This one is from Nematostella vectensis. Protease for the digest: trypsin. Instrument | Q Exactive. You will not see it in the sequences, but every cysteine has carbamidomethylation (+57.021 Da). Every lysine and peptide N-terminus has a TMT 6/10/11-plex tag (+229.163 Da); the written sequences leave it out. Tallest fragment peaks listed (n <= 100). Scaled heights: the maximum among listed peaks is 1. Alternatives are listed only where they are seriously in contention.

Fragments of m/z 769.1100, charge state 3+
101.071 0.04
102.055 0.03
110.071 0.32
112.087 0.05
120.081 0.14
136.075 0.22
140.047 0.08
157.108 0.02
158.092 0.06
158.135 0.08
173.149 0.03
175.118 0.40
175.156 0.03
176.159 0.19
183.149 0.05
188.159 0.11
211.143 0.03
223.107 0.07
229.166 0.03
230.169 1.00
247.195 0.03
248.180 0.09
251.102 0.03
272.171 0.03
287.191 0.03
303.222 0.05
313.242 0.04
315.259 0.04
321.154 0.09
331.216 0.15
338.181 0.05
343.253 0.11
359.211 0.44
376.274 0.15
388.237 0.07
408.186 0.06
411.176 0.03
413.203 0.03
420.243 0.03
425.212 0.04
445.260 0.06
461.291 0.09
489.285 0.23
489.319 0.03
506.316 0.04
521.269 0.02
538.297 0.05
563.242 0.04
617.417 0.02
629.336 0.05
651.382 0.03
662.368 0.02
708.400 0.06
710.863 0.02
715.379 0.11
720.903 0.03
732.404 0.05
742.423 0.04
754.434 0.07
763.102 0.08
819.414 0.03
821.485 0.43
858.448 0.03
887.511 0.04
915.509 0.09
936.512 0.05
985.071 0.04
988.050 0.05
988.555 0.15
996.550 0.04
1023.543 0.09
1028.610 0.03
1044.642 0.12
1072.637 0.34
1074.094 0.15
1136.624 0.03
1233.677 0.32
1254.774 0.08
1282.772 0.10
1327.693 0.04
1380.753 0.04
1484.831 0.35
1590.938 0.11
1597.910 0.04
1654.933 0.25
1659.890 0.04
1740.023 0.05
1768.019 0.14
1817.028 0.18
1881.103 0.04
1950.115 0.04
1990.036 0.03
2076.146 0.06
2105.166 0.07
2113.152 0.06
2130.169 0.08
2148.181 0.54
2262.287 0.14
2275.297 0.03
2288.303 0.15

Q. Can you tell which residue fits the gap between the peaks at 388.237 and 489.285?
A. The gap comes to 101.048. The residue that fits is threonine (T), residue mass 101.048.

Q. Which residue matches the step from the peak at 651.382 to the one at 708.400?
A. The separation is 57.018, consistent with glycine (G) at residue mass 57.021.

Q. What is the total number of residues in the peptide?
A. 17 residues in total.

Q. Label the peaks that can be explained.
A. E immonium = 102.06, R-NH3 immonium = 112.09, Y immonium = 136.08, y(1)-H2O = 157.11, y(1)-NH3 = 158.09, y(1) = 175.12, internal-PL-CO = 183.15, internal-PL = 211.14, internal-SY-CO = 223.11, intact tag = 230.17, internal-SY = 251.10, a(1) = 303.22, y(2)-NH3 = 321.15, b(1) = 331.22, y(2) = 338.18, b(2) = 388.24, y(3)-NH3 = 408.19, internal-PLSD = 413.20, y(3) = 425.21, a(3) = 461.29, b(3) = 489.29, y(4)-NH3 = 521.27, y(4) = 538.30, y(5) = 651.38, y(6) = 708.40, b(5) = 715.38, prec-H2O+++ = 763.10, y(7) = 821.49, y(8) = 936.51, y(16)++ = 988.05, y(9) = 1023.54, a(6) = 1044.64, b(6) = 1072.64, y(10) = 1136.62, y(11) = 1233.68, a(8) = 1254.77, b(8) = 1282.77, b(10) = 1484.83, y(12) = 1590.94, b(11) = 1597.91, b(12) = 1654.93, a(13) = 1740.02, b(13) = 1768.02, y(14) = 1817.03, b(14) = 1881.10, b(15)-H2O = 1950.12

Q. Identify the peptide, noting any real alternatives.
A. TGTPEKPLSDLGLLSYR [99%]